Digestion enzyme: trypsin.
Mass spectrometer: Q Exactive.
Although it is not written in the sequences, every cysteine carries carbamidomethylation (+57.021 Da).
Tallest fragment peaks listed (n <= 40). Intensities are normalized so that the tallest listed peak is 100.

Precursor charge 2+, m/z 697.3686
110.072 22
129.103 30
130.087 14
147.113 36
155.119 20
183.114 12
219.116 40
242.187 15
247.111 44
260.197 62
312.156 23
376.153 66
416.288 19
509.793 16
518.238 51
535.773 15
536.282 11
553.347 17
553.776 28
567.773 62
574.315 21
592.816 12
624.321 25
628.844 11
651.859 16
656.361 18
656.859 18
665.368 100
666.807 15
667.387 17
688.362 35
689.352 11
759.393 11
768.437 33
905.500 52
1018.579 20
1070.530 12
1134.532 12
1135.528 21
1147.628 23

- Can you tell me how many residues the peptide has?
  Number of residues: 12.

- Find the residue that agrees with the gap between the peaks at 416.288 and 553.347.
  The gap comes to 137.059. The residue that fits is histidine (H), residue mass 137.059.

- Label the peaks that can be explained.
  y1 +K 147.11, y2 +I 260.20, y4 +GV 416.29, y5 +H 553.35, y6 +N 667.39, y7 +T 768.44, y8 +H 905.50, y9 +L 1018.58, y9^2 509.79, y10 +E 1147.63, y10^2 574.32, b2 +M[Oxidation]V 247.11, b3 +E 376.15, b9^2 518.24, b10 +V 1134.53, b10^2 567.77, b11^2 +I 624.32, y1-H2O 129.10, y1-NH3 130.09, y2-H2O 242.19, b2-CH4SO 183.11, b3-CH4SO 312.16, a2 219.12, prec-CH4SO^2 665.37, prec-H2O^2 688.36, immonium H 110.07

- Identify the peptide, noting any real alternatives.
  M[Oxidation]VELHTNHGVIK
Chance of being right: 99%
Other possibilities: nothing close

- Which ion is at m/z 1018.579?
  m/z 1018.579 is y9: the last 9 residues (LHTNHGVIK), charge 1+.

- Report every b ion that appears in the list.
  b2, b3, b9, b10 and b11.